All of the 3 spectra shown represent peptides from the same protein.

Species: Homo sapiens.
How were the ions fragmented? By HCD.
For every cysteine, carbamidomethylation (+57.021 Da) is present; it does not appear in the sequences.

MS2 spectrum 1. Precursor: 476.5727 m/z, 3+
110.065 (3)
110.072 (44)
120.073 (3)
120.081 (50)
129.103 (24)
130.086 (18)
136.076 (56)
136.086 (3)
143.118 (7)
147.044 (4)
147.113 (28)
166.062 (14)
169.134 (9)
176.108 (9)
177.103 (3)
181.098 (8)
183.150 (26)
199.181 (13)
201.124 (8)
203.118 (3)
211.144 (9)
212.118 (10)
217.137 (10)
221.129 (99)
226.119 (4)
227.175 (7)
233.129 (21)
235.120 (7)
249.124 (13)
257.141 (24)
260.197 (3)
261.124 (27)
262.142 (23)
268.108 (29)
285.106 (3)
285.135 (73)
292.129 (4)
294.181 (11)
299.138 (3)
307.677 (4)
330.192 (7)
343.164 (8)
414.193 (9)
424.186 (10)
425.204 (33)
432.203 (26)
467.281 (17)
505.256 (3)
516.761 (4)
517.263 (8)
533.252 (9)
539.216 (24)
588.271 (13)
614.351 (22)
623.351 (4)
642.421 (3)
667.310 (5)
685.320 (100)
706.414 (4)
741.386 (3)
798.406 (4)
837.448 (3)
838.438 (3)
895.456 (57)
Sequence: TFFHPIPYYDK (prob. 99%)
Labelled peaks:
110.065 (3) = ?
110.072 (44) = imm. H
120.073 (3) = ?
120.081 (50) = imm. F
129.103 (24) = y1-H2O
130.086 (18) = y1-NH3
136.076 (56) = imm. Y
136.086 (3) = ?
143.118 (7) = ?
147.044 (4) = ?
147.113 (28) = y1
166.062 (14) = ?
169.134 (9) = ?
176.108 (9) = ?
177.103 (3) = ?
181.098 (8) = ?
183.150 (26) = int. PI-CO
199.181 (13) = ?
201.124 (8) = ?
203.118 (3) = ?
211.144 (9) = int. PI
212.118 (10) = ?
217.137 (10) = ?
221.129 (99) = a2
226.119 (4) = ?
227.175 (7) = ?
233.129 (21) = int. PY-CO
235.120 (7) = int. HP
249.124 (13) = b2
257.141 (24) = int. FH-CO
260.197 (3) = ?
261.124 (27) = int. PY
262.142 (23) = y2
268.108 (29) = ?
285.106 (3) = ?
285.135 (73) = int. FH
292.129 (4) = ?
294.181 (11) = ?
299.138 (3) = ?
307.677 (4) = ?
330.192 (7) = ?
343.164 (8) = y5^2
414.193 (9) = ?
424.186 (10) = int. PYY
425.204 (33) = y3
432.203 (26) = int. FFH
467.281 (17) = ?
505.256 (3) = a4
516.761 (4) = y8^2
517.263 (8) = ?
533.252 (9) = b4
539.216 (24) = int. PYYD
588.271 (13) = y4
614.351 (22) = ?
623.351 (4) = ?
642.421 (3) = ?
667.310 (5) = y5-H2O
685.320 (100) = y5
706.414 (4) = ?
741.386 (3) = ?
798.406 (4) = y6
837.448 (3) = ?
838.438 (3) = ?
895.456 (57) = y7

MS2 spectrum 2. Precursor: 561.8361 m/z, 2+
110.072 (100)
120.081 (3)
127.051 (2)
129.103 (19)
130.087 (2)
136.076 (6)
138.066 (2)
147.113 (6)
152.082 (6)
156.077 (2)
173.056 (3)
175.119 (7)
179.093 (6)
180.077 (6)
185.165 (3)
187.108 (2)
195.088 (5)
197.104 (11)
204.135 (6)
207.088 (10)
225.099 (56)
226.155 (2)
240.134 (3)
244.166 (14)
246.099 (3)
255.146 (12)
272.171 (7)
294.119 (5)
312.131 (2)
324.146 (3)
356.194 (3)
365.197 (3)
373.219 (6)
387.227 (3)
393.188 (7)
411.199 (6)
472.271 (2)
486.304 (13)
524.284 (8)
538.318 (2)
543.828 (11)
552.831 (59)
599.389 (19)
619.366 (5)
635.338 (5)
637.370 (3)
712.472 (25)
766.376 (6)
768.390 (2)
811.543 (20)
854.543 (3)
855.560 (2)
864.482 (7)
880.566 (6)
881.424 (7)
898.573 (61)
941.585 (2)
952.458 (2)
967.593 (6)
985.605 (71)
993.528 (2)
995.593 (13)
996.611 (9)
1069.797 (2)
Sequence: HSSVLIITPR (prob. 99%)
Labelled peaks:
110.072 (100) = imm. H
120.081 (3) = ?
127.051 (2) = ?
129.103 (19) = ?
130.087 (2) = ?
136.076 (6) = ?
138.066 (2) = ?
147.113 (6) = ?
152.082 (6) = ?
156.077 (2) = ?
173.056 (3) = ?
175.119 (7) = y1
179.093 (6) = ?
180.077 (6) = ?
185.165 (3) = ?
187.108 (2) = int. SV
195.088 (5) = ?
197.104 (11) = a2
204.135 (6) = ?
207.088 (10) = b2-H2O
225.099 (56) = b2
226.155 (2) = ?
240.134 (3) = ?
244.166 (14) = ?
246.099 (3) = ?
255.146 (12) = y2-NH3
272.171 (7) = y2
294.119 (5) = b3-H2O
312.131 (2) = b3
324.146 (3) = ?
356.194 (3) = y3-NH3
365.197 (3) = ?
373.219 (6) = y3
387.227 (3) = int. SSVL
393.188 (7) = b4-H2O
411.199 (6) = b4
472.271 (2) = ?
486.304 (13) = y4
524.284 (8) = b5
538.318 (2) = ?
543.828 (11) = ?
552.831 (59) = prec-H2O^2
599.389 (19) = y5
619.366 (5) = ?
635.338 (5) = ?
637.370 (3) = b6
712.472 (25) = y6
766.376 (6) = ?
768.390 (2) = ?
811.543 (20) = y7
854.543 (3) = ?
855.560 (2) = ?
864.482 (7) = ?
880.566 (6) = y8-H2O
881.424 (7) = ?
898.573 (61) = y8
941.585 (2) = ?
952.458 (2) = ?
967.593 (6) = y9-H2O
985.605 (71) = y9
993.528 (2) = ?
995.593 (13) = ?
996.611 (9) = ?
1069.797 (2) = ?

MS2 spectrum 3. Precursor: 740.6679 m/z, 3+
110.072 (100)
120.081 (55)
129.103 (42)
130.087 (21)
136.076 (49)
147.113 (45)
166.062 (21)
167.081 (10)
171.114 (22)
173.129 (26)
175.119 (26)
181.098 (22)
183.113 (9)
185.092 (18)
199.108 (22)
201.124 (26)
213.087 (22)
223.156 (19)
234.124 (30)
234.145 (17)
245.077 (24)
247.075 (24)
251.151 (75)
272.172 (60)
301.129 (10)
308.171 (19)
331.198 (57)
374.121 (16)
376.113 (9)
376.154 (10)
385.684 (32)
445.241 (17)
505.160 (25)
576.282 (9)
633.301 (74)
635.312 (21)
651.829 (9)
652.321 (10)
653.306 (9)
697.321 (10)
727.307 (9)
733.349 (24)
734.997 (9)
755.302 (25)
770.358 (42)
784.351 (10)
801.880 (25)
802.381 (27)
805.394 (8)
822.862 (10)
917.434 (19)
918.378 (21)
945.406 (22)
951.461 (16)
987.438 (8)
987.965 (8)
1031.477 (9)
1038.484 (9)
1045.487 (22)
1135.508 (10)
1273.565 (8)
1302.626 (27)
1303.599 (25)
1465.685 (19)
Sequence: MDEELHYASLNFHGMNPSK (prob. 99%)
Labelled peaks:
110.072 (100) = imm. H
120.081 (55) = imm. F
129.103 (42) = y1-H2O
130.087 (21) = y1-NH3
136.076 (49) = imm. Y
147.113 (45) = y1
166.062 (21) = ?
167.081 (10) = int. PS-H2O
171.114 (22) = ?
173.129 (26) = int. SL-CO
175.119 (26) = ?
181.098 (22) = ?
183.113 (9) = int. SL-H2O
185.092 (18) = int. PS
199.108 (22) = ?
201.124 (26) = int. SL
213.087 (22) = ?
223.156 (19) = int. LH-CO
234.124 (30) = ?
234.145 (17) = y2
245.077 (24) = int. DE
247.075 (24) = b2
251.151 (75) = int. LH
272.172 (60) = ?
301.129 (10) = int. HY
308.171 (19) = ?
331.198 (57) = y3
374.121 (16) = int. DEE
376.113 (9) = b3
376.154 (10) = ?
385.684 (32) = y7^2
445.241 (17) = y4
505.160 (25) = b4
576.282 (9) = y5
633.301 (74) = y6
635.312 (21) = ?
651.829 (9) = ?
652.321 (10) = ?
653.306 (9) = ?
697.321 (10) = ?
727.307 (9) = a6
733.349 (24) = y13^2
734.997 (9) = prec-NH3^3
755.302 (25) = b6
770.358 (42) = y7
784.351 (10) = ?
801.880 (25) = y14^2
802.381 (27) = y14^2 M+1
805.394 (8) = ?
822.862 (10) = b14^2
917.434 (19) = y8
918.378 (21) = b7
945.406 (22) = b16^2
951.461 (16) = ?
987.438 (8) = ?
987.965 (8) = ?
1031.477 (9) = y9
1038.484 (9) = ?
1045.487 (22) = ?
1135.508 (10) = ?
1273.565 (8) = ?
1302.626 (27) = y12
1303.599 (25) = ?
1465.685 (19) = y13

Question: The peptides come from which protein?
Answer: Myeloid cell surface antigen CD33 (CD33, P20138).

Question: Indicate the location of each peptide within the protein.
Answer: TFFHPIPYYDK (42-52), HSSVLIITPR (193-202), MDEELHYASLNFHGMNPSK (334-352).

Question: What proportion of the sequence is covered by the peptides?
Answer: Out of 364 residues, 40; that is 11%.